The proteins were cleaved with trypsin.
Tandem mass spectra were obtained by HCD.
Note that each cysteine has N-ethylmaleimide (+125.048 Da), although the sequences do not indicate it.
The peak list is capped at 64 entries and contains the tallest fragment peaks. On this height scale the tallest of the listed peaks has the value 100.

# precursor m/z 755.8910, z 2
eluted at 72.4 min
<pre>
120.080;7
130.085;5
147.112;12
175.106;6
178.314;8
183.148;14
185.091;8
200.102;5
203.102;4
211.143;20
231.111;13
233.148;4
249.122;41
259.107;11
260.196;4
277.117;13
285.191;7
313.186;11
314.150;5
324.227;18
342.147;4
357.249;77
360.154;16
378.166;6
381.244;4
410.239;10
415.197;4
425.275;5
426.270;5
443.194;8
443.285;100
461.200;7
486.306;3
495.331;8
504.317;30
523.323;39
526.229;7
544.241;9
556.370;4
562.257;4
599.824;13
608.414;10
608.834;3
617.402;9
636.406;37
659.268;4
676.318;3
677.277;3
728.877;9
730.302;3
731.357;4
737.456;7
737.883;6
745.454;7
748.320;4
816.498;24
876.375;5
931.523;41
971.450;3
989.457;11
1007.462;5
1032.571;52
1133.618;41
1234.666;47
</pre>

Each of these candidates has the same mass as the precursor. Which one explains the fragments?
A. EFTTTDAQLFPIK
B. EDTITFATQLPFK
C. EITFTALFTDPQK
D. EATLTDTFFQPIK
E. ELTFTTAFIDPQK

Best fit: A
Matching b and y ions: 14 for A, 3 for B, 1 for C, 3 for D and 1 for E.

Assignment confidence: near certain, 99%
What each peak is:
Imm-F: 120.08
y1-NH3: 130.09
y1: 147.11
internal TT-CO: 175.11
internal PI-CO: 183.15
internal TT-H2O: 185.09
internal AQ: 200.10
internal TT: 203.10
internal PI: 211.14
a2: 249.12
b2-H2O: 259.11
y2: 260.20
b2: 277.12
internal AQL: 313.19
y3: 357.25
b3-H2O: 360.15
b3: 378.17
b4-H2O: 461.20
y4-H2O: 486.31
y4: 504.32
y11-H2O++: 608.83
y5: 617.40
b6-H2O: 677.28
y6: 745.45
b7-H2O: 748.32
y7: 816.50
b8-H2O: 876.38
y8: 931.52
b9-H2O: 989.46
b9: 1007.46
y9: 1032.57
y10: 1133.62
y11: 1234.67